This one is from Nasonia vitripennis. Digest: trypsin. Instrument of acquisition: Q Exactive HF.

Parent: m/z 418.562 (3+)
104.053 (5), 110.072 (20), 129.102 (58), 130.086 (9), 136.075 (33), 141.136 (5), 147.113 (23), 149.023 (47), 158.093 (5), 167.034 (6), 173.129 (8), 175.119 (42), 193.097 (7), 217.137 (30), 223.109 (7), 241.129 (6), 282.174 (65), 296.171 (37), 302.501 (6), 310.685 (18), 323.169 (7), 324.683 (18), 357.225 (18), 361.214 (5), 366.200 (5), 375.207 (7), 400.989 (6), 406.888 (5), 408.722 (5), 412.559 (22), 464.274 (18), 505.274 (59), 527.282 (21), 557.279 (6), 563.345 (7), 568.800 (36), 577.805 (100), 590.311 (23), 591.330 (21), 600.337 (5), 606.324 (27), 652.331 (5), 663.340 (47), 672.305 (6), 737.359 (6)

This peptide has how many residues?
Residues: 12.

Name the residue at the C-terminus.
That is arginine (R).

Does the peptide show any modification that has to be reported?
No.

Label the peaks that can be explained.
y1 +R	175.119
y3 +SV	361.214
y5 +SG	505.274
y6 +T	606.324
y7 +G	663.340
y10²⁺ +RPH	527.282
y11²⁺ +T	577.805
b3 +VTR	357.225
b5 +PH	591.330
b5²⁺	296.171
b6²⁺ +G	324.683
b7²⁺ +T	375.207
y1-NH3	158.093
y7-H2O²⁺	323.169
y11-H2O²⁺	568.800
b7-H2O²⁺	366.200
a2	173.129
a5	563.345
parent-H2O³⁺	412.559
immonium H	110.072

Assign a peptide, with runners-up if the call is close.
VTRPHGTSGSVR, probability 99%

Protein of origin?
Large ribosomal subunit protein eL33 (A0A7M7QF19), residues 108 to 119.

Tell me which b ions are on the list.
b3, b5, b6 and b7.

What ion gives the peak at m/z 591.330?
m/z 591.330: b5, the first 5 residues (VTRPH), charge 1+.

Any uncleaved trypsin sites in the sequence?
Count: 0.